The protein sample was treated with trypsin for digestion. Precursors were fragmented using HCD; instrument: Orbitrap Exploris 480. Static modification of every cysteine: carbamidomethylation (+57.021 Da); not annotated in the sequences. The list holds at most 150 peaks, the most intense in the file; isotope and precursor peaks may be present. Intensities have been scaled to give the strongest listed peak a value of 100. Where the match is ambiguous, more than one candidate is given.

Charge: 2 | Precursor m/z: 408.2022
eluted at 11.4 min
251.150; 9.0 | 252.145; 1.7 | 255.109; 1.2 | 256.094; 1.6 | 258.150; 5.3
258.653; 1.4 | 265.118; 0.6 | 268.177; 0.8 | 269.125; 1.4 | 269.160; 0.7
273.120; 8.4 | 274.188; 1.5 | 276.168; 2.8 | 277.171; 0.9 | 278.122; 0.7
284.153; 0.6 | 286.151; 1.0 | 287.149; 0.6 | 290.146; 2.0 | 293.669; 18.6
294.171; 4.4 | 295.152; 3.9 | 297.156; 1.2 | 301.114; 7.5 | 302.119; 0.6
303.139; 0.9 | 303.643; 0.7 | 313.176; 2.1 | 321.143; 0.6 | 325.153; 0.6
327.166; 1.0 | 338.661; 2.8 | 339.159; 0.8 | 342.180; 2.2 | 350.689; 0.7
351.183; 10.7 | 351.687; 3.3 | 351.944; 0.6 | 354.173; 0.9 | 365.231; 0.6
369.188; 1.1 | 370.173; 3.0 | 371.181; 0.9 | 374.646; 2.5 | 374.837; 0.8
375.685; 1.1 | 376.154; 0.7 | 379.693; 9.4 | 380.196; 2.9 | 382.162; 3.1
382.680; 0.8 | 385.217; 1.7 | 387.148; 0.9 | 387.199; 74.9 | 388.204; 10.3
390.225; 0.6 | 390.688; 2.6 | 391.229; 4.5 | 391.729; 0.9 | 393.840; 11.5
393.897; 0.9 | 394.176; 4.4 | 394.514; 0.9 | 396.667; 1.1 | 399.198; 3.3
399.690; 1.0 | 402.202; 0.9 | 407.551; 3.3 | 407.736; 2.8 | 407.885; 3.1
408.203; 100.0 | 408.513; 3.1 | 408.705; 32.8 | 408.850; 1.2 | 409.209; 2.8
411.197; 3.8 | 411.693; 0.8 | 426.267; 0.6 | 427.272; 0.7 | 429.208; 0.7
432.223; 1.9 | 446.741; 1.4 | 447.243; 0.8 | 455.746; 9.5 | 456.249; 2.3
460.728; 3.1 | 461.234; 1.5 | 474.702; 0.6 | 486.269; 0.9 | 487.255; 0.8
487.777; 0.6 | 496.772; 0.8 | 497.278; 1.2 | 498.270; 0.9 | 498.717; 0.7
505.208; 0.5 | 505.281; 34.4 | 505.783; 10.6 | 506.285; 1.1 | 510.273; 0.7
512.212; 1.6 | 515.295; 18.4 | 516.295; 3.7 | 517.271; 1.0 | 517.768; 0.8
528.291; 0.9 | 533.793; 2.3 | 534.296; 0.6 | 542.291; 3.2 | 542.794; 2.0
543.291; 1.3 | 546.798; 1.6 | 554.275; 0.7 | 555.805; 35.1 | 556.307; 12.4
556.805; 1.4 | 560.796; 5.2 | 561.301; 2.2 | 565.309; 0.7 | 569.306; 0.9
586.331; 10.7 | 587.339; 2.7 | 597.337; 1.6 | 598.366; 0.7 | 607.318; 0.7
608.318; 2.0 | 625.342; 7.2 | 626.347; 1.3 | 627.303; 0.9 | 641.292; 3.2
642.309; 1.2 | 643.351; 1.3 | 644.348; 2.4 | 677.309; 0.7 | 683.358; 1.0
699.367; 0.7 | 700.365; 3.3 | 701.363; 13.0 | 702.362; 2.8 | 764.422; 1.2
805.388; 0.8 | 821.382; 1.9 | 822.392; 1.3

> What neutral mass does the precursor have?
The calculation (m/z − 1.00728) × 2 returns 814.390 Da.

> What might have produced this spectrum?
#1 QGDKPDR [90%]

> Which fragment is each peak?
258.150 y4^2
258.653 y4^2 M+1
273.120 a3
290.146 y2
301.114 b3
302.119 b3 M+1
369.188 y3-18
370.173 y3-17
387.199 y3
388.204 y3 M+1
399.198 p-18^2
399.690 p-17^2
408.203 p^2
408.705 p^2 M+1
409.209 p^2 M+2
411.197 b4-18
429.208 b4
497.278 y4-18
498.270 y4-17
515.295 y4
516.295 y4 M+1
641.292 b6